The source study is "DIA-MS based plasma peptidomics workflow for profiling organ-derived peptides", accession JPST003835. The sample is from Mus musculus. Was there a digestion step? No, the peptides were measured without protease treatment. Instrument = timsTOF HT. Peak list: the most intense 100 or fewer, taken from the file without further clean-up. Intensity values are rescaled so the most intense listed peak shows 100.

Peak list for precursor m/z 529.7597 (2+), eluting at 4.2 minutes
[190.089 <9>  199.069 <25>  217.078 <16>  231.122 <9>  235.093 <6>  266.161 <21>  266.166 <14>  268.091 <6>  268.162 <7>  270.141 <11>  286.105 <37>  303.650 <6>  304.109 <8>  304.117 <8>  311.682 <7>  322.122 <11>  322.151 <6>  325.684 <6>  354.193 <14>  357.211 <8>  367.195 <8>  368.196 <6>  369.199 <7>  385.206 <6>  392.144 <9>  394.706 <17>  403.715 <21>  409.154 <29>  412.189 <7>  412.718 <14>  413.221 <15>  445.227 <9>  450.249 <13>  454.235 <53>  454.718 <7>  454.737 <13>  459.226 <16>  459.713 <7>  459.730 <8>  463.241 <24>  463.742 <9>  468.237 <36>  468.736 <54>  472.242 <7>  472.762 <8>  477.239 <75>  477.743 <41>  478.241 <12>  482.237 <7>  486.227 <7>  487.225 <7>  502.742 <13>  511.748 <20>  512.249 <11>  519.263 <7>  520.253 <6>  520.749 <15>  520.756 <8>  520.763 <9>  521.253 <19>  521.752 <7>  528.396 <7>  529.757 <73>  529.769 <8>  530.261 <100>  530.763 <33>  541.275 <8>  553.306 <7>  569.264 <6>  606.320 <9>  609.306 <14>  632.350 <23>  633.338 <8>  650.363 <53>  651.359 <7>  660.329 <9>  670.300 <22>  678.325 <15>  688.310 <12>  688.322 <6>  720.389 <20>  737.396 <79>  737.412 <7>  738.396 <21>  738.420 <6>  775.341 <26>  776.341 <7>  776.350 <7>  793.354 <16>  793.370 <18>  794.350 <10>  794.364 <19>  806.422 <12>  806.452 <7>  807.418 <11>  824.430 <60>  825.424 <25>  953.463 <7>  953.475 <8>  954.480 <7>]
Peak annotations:
235.093	y2 +ES
322.122	y3 +S
409.154	y4 +S
793.354	y8
266.161	b2 +KH
450.249	b4 +PS
650.363	b6 +SI
325.684	b6²⁺
737.396	b7 +S
369.199	b7²⁺
824.430	b8 +S
412.718	b8²⁺
953.463	b9 +E
477.239	b9²⁺
217.078	y2-H2O
304.117	y3-H2O
775.341	y8-H2O
519.263	b5-H2O
520.253	b5-NH3
632.350	b6-H2O
633.338	b6-NH3
806.422	b8-H2O
403.715	b8-H2O²⁺
468.237	b9-H2O²⁺
520.756	precursor-H2O²⁺
521.253	precursor-NH3²⁺
529.757	precursor²⁺
322.151	int HPS
385.206	int PSSI
472.242	int PSSIS
413.221	b8²⁺ isotope
477.743	b9²⁺ isotope
478.241	b9²⁺ 2nd isotope
521.752	precursor-NH3²⁺ isotope
738.396	b7 isotope
776.341	y8-H2O isotope
776.350	y8-H2O isotope
794.350	y8 isotope
807.418	b8-H2O isotope
Proposed peptides:
#1 KHPSSISSES - 99%
Matched intensity: 48%
Backbone bonds with an ion: 6 of 9
Protein's organism: Mus musculus
Observed mass: 1057.505 Da